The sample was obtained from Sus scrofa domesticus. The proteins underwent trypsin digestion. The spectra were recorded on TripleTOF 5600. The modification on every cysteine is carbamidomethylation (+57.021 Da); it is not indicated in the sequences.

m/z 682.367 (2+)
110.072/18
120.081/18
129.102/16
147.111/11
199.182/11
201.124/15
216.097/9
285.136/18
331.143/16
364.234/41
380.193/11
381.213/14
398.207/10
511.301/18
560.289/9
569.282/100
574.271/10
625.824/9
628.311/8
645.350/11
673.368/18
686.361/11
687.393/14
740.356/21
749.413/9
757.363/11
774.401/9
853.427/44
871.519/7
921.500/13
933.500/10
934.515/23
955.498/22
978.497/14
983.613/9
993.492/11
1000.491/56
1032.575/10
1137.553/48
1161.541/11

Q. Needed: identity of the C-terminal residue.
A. The residue is lysine (K).

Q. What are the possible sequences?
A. LIHFITEEFSK
Confidence: 99%

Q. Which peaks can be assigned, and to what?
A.
ion	m/z
y1	147.111
y3	381.213
y7	853.427
y8	1000.491
y9	1137.553
y9^2+	569.282
y10^2+	625.824
b3	364.234
b4	511.301
y1-H2O	129.102
a2	199.182
p-H2O^2+	673.368
HF internal	285.136
imm H	110.072
imm F	120.081

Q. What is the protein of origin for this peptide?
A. Fibrous sheath interacting protein 2 (FSIP2, A0A8W4FAN8), residues 4681 to 4691; number of other genes with the same peptide: 2.

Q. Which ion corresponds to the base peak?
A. m/z 569.282 = y9^2+; the last 9 residues (HFITEEFSK), charge 2+.

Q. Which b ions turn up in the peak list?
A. b3 and b4.